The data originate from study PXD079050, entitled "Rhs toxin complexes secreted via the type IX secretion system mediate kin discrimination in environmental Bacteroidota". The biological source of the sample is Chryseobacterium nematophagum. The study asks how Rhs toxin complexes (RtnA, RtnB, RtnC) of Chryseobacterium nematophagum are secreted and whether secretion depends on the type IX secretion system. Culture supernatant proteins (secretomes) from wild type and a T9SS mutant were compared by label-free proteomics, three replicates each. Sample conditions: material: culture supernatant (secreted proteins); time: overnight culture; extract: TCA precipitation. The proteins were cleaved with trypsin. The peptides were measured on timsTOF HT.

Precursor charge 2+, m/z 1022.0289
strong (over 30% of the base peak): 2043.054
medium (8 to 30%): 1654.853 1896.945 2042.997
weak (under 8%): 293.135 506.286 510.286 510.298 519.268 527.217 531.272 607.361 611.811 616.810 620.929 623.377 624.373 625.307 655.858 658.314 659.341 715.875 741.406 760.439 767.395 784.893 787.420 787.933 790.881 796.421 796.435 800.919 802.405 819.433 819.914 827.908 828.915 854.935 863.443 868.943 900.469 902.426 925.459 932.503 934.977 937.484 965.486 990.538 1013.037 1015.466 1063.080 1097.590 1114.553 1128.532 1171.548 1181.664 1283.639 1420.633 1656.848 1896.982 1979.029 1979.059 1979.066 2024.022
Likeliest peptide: IGFAPTM[Oxidation]GALHNGHLSLYK (0.90)
Molecular formula: C93H143N25O25S | Backbone bonds with an ion: 8 of 18 | Organism: Chryseobacterium nematophagum
Explained peaks: 510.298 y4; 623.377 y5; 760.439 y6; 767.395 b15²⁺; 827.908 y15²⁺; 854.935 y16-NH3²⁺; 863.443 y16²⁺; 965.486 y18²⁺; 1013.037 precursor-H2O²⁺; 1181.664 y10; 1283.639 b13; 1654.853 y15; 1896.945 b18; 2043.054 precursor